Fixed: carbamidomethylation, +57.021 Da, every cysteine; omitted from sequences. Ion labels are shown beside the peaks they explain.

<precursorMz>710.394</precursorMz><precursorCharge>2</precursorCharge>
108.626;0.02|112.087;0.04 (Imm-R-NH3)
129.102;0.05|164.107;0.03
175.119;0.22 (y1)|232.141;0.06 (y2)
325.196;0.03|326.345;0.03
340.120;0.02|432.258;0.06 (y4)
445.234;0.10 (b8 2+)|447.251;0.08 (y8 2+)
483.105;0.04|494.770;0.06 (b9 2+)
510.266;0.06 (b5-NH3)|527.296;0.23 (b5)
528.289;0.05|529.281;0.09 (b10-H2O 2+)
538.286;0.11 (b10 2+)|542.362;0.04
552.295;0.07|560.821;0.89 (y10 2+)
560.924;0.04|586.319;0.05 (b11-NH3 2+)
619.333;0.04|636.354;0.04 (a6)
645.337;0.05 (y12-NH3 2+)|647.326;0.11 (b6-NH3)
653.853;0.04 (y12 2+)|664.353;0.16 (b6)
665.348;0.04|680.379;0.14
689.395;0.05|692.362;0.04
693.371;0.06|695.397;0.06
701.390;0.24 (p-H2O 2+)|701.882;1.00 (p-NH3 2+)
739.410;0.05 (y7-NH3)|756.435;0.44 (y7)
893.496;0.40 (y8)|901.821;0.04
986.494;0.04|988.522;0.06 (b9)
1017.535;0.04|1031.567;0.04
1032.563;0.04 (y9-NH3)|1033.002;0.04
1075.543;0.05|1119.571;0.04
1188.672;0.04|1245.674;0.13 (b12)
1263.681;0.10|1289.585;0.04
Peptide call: LGEARHPQVSLGR (99%)
Formula: C60H102N22O18; Calculated mass: 1418.7742 Da; Measured neutral mass: 1418.773 Da; Order taken from the database: G2-E3, A4-R5, P7-Q8

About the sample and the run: The technique used to fragment the peptides was HCD. The peptides are synthetic standards.